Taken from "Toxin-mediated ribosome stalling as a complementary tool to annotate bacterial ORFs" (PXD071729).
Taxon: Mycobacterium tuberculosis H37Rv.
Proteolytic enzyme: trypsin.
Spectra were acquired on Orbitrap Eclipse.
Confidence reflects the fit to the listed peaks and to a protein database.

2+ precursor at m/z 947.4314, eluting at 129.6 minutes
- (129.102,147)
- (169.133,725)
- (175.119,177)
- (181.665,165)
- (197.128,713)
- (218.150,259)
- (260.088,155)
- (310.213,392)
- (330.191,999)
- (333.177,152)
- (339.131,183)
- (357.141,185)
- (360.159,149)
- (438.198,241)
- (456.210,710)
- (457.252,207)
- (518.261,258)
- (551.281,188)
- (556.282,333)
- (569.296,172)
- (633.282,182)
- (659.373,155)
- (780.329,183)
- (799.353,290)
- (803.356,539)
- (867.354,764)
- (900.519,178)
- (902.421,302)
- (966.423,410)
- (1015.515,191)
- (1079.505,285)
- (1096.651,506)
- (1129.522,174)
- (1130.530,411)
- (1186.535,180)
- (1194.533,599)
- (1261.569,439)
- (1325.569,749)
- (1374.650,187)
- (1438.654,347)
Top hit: DGSPVIMDLVSM(+15.99)DNADAK
Assignment confidence: high, 99%
Close rivals: n/a
Mods: oxidation on M12 | Formula: C77H128N20O31S2 | Calculated mass: 1892.8496 Da | Mass error: -0.7 ppm | Bond coverage: 12 of 17 | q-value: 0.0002 | Taxon: Mycobacterium tuberculosis | Observed mass: 1892.848 Da
Ions assigned: 129.102 -> y1-H2O; 169.133 -> int(PV-CO); 197.128 -> int(PV); 218.150 -> y2; 260.088 -> b3; 310.213 -> int(PVI); 333.177 -> y3; 339.131 -> b4-H2O; 357.141 -> b4; 360.159 -> int(IMD); 438.198 -> b5-H2O; 456.210 -> b5; 518.261 -> y5; 551.281 -> b6-H2O; 556.282 -> int(PVIMD); 569.296 -> b6; 633.282 -> y6; 803.356 -> y8-CH4SO; 867.354 -> y8; 902.421 -> y9-CH4SO; 966.423 -> y9; 1079.505 -> y10; 1130.530 -> y11-CH4SO; 1194.533 -> y11; 1261.569 -> y12-CH4SO; 1325.569 -> y12; 1438.654 -> y13